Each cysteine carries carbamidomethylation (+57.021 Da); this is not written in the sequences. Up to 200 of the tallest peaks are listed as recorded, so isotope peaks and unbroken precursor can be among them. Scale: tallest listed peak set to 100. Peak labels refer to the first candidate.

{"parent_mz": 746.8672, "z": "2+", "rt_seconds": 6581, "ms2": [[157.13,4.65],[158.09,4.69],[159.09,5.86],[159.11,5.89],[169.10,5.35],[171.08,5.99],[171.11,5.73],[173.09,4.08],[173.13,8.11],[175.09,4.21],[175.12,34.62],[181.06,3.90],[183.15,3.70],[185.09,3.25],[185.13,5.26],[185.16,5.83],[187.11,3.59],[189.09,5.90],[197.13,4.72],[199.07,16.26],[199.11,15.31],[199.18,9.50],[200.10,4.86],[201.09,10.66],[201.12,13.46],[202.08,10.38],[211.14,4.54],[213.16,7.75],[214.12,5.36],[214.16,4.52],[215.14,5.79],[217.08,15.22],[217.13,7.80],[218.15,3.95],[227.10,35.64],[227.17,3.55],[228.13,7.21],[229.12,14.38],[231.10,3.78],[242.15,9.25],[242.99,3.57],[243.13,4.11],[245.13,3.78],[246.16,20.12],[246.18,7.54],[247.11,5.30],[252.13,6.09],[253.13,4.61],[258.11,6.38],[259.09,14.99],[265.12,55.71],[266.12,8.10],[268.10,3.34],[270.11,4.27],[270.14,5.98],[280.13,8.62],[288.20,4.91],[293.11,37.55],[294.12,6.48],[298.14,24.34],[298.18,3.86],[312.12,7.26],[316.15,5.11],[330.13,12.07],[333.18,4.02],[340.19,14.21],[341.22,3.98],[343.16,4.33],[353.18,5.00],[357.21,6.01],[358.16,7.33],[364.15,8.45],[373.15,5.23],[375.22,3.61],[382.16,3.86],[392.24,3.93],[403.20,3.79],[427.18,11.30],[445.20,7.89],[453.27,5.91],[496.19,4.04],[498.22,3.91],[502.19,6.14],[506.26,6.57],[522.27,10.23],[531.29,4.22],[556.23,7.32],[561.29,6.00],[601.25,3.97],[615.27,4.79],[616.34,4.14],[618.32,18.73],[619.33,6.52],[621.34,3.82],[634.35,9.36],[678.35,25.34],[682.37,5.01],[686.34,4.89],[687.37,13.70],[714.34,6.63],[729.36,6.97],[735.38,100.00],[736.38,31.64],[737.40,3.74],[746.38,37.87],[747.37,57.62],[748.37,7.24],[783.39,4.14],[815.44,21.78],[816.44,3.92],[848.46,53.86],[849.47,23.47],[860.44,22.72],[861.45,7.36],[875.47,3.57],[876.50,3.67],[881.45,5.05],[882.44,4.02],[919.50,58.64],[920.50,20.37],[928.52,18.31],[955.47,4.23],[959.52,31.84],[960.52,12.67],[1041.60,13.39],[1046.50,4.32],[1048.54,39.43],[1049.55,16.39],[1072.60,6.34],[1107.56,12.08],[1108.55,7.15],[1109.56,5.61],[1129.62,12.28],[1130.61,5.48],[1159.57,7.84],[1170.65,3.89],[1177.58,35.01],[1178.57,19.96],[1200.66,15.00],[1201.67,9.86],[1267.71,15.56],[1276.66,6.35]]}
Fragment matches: 158.09 (y1-NH3), 175.12 (y1), 189.09 (a2), 199.07 (b2-H2O), 214.12 (internal GGV), 217.08 (b2), 228.13 (internal LGG), 242.15 (internal ALG), 246.16 (y2), 298.14 (b3-H2O), 312.12 (internal EEA-H2O), 316.15 (b3), 330.13 (internal EEA), 358.16 (internal VEE), 427.18 (b4-H2O), 445.20 (b4), 522.27 (y4), 621.34 (y5), 678.35 (y6), 735.38 (y7), 736.38 (y7 iso1), 848.46 (y8), 849.47 (y8 iso1), 919.50 (y9), 920.50 (y9 iso1), 1048.54 (y10), 1049.55 (y10 iso1), 1159.57 (y11-H2O), 1177.58 (y11)
Interpretation: ESVEEALGGVFEAR 99%
Modified residues: none | Monoisotopic mass: 1491.7205 Da | Explained intensity: 38% | Backbone bonds with an ion: 11 of 13 | Protein match: Energy-dependent translational throttle protein EttA (yjjK, Q1LID3) | Protein's organism: Cupriavidus metallidurans
Another precursor seems to contribute: YEAGIVLEGWEVK/2 at m/z 746.89, with 246.18 (y2), 293.11 (b2), 364.15 (b3), 618.32 (y5), 747.37 (y6), 860.44 (y7), 959.52 (y8), 1072.60 (y9), 1129.62 (y10), 1200.66 (y11)

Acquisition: The sample material stems from Cupriavidus metallidurans CH34. The peptides come from proteins digested with trypsin. The fragmentation method was HCD, and the measurements were made on Orbitrap Exploris 480.